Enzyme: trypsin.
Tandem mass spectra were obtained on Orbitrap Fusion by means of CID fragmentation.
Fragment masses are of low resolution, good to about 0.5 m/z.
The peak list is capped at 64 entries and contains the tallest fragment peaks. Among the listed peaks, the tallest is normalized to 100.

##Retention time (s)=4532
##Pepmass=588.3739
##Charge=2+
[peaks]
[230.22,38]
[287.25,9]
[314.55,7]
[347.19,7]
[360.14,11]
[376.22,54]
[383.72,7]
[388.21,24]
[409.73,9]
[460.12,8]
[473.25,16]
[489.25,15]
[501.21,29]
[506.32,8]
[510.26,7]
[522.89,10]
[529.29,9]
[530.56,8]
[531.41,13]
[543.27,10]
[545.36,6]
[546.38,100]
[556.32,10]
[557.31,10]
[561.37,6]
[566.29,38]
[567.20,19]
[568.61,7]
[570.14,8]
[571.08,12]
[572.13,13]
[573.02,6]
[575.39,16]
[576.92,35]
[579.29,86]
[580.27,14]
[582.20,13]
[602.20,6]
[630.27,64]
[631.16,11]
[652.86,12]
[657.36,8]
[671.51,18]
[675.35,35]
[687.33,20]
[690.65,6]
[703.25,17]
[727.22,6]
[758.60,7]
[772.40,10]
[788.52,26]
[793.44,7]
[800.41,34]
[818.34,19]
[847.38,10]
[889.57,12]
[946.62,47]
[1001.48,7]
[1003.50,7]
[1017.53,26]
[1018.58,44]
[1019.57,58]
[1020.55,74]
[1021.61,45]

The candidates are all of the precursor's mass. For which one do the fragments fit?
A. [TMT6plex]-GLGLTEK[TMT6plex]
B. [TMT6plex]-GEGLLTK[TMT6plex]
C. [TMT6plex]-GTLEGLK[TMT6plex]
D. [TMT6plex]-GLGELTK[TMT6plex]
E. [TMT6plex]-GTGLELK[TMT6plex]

Answer C: [TMT6plex]-GTLEGLK[TMT6plex]. Looking at matched b and y ions, we get 7 for A, 6 for B, 12 for C, 5 for D and 8 for E.

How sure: 99%
Ions assigned: 376.22 is y1 | 489.25 is y2 | 546.38 is y3 | 675.35 is y4 | 788.52 is y5 | 889.57 is y6 | 287.25 is b1 | 388.21 is b2 | 501.21 is b3 | 630.27 is b4 | 687.33 is b5 | 800.41 is b6 | 529.29 is y3-NH3 | 657.36 is y4-H2O | 360.14 is a2 | 473.25 is a3 | 772.40 is a6 | 579.29 is precursor-H2O++ | 631.16 is b4 isotope